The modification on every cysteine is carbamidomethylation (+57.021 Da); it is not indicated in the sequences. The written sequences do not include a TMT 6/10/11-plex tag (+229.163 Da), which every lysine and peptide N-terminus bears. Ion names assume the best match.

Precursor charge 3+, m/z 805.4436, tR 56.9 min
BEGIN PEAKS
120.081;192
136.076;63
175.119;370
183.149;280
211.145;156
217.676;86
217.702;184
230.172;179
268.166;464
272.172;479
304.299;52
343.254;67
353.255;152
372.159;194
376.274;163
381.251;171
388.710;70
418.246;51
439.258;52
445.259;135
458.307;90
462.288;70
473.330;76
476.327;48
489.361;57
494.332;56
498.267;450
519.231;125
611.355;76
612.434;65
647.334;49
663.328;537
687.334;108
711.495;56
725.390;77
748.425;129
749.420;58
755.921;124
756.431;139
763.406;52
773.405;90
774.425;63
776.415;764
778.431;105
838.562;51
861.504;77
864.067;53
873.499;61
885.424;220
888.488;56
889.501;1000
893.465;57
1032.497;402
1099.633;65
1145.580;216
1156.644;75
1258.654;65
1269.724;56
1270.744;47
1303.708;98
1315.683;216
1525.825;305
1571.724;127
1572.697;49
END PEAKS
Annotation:
y1: 175.119
y2: 272.172
y4: 498.267
y5: 611.355
y6: 725.390
y7: 885.424
y8: 1032.497
y9: 1145.580
y10: 1258.654
y11: 1315.683
y13: 1525.825
y13 2+: 763.406
b3: 445.259
b4: 663.328
b5: 776.415
b6: 889.501
b8: 1099.633
b9: 1156.644
b10: 1269.724
a6: 861.504
internal-IP-CO: 183.149
internal-IP: 211.145
internal-PIG: 268.166
internal-IPIG: 381.251
internal-PIGLL: 494.332
imm F: 120.081
whole tag: 230.172
Peptide: SAGW(diox)IIPIGLLFCNLPEPR, good
Modified residues: dioxidation on W4
Monoisotopic mass: 2413.3031 Da
Precursor mass error: +2.4 ppm
Backbone bonds with an ion: 14 of 18
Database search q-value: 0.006

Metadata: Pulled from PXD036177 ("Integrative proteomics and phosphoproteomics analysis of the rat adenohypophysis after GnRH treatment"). Species: Rattus norvegicus. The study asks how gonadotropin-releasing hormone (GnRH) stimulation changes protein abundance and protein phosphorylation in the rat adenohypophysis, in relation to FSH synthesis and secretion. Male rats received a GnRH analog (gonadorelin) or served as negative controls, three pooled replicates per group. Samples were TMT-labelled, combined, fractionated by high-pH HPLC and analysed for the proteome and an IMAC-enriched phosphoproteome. Recorded for this sample: material: adenohypophysis; multiplexed conditions: negative control and GnRH (gonadorelin) treated. The digest was prepared with trypsin. Instrument used: Q Exactive HF. Fragmentation used: HCD.